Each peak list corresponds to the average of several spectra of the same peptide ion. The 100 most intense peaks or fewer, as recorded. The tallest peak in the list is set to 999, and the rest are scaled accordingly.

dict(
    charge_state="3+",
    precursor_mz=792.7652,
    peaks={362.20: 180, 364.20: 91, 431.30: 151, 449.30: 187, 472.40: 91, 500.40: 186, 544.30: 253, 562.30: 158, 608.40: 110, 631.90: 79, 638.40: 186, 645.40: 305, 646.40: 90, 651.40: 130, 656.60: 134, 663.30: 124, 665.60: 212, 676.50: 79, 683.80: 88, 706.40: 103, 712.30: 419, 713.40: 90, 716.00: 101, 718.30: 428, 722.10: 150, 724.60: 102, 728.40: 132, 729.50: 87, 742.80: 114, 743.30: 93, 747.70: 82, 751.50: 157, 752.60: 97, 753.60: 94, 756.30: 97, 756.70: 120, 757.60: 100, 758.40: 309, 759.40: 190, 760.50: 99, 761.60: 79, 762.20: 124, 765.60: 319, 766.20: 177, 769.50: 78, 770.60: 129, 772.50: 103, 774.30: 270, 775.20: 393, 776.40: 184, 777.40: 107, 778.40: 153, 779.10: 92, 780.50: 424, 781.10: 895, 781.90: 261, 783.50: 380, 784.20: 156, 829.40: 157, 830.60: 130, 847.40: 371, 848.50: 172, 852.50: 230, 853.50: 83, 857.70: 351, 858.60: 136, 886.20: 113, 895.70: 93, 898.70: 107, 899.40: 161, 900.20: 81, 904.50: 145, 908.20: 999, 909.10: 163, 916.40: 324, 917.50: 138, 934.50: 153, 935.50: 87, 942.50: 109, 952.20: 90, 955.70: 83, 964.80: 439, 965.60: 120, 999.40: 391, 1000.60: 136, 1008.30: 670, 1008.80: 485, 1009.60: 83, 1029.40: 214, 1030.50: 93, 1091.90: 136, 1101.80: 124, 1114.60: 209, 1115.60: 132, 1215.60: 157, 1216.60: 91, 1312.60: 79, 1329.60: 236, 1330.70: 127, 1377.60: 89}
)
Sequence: Q[Gln->pyro-Glu]LHSLTLASINTDFTLSLYKK - high
Molecular formula: C109H174N26O33
Monoisotopic mass: 2375.2737 Da
Cleavages seen: 14 of 20
Protein's organism: Rattus norvegicus
Order not shown by the fragments: Q1-L2, L7-A8, S17-K21
What each peak is: {"638.40": "y5", "751.50": "y6", "852.50": "y7", "999.40": "y8", "500.40": "y8 2+", "1114.60": "y9", "1215.60": "y10", "608.40": "y10 2+", "1329.60": "y11", "665.60": "y11 2+", "722.10": "y12 2+", "765.60": "y13 2+", "857.70": "y15 2+", "908.20": "y16 2+", "964.80": "y17 2+", "1008.30": "y18 2+", "718.30": "y19 3+", "362.20": "b3", "562.30": "b5", "663.30": "b6", "847.40": "b8", "934.50": "b9", "631.90": "b12 2+", "1377.60": "b13", "1312.60": "y11-NH3", "758.40": "b7-H2O", "829.40": "b8-H2O", "916.40": "b9-H2O", "752.60": "y6 isotope", "759.40": "b7-H2O isotope", "848.50": "b8 isotope", "853.50": "y7 isotope", "917.50": "b9-H2O isotope", "935.50": "b9 isotope", "1000.60": "y8 isotope", "1216.60": "y10 isotope", "1330.70": "y11 isotope"}

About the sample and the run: Sample species: Rattus norvegicus. Precursor fragmentation: CID. Fragment m/z values are accurate only to about 0.5.